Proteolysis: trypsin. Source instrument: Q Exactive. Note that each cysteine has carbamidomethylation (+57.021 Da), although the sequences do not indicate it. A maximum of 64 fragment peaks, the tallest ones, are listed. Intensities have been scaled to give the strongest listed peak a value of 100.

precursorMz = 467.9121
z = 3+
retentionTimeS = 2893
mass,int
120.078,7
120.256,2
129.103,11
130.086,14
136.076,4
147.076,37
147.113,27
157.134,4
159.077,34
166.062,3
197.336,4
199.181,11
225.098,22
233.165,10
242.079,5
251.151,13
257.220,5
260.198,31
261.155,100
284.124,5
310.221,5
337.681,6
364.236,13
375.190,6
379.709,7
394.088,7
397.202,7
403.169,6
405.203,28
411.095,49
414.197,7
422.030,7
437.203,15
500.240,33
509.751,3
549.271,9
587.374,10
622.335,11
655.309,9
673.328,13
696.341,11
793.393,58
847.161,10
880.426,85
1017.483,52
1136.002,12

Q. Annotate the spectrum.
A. y7 (880.426) | y6 (793.393) | y8 (1017.483) | b2 (159.077) | y8-H2O++ (500.240) | y2 (260.198) | y1 (147.113) | int. HS (225.098) | y1-NH3 (130.086) | int. LH (251.151) | int. LLH (364.236) | y1-H2O (129.103) | y5 (696.341) | y10++ (622.335) | y4 (549.271) | y6++ (397.202) | int. CEI (403.169)

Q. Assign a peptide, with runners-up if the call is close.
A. SALLHSPFCEIK
Confidence: 99%
Lower-ranked matches: -

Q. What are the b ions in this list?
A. b2.